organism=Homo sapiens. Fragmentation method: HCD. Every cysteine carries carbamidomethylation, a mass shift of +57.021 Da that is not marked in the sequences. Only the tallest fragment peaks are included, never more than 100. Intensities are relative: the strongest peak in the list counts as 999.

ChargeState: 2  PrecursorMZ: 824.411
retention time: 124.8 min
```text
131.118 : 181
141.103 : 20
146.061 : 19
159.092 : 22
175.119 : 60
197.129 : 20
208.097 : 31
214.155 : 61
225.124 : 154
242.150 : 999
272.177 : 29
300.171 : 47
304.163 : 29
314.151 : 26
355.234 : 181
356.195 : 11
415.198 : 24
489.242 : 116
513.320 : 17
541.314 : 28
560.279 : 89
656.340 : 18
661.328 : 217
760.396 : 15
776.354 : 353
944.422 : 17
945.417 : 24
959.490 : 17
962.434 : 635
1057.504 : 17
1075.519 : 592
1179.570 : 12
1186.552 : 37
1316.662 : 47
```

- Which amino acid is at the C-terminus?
  Arginine, written R.

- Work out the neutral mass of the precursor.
  1646.807 Da. Working: subtract the proton mass 1.00728 from the m/z, then multiply by 2.

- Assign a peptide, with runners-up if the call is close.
  PFSLQLWDTAGQER (98%)

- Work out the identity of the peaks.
  - 159.092: imm. W
- 175.119: y_1
- 214.155: int(LQ-CO)
- 242.150: int(LQ)
- 272.177: int(LW-CO)
- 300.171: int(LW)
- 304.163: y_2
- 314.151: b_3-H2O
- 355.234: int(LQL)
- 415.198: y_3-NH3
- 489.242: y_4
- 541.314: int(LQLW)
- 560.279: y_5
- 661.328: y_6
- 776.354: y_7
- 944.422: y_8-H2O
- 945.417: y_8-NH3
- 962.434: y_8
- 1057.504: y_9-H2O
- 1075.519: y_9
- 1186.552: y_10-NH3
- 1316.662: y_11

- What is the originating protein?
  Ras-related protein Rab-34 (RAB34, Q9BZG1), residues 100 to 113.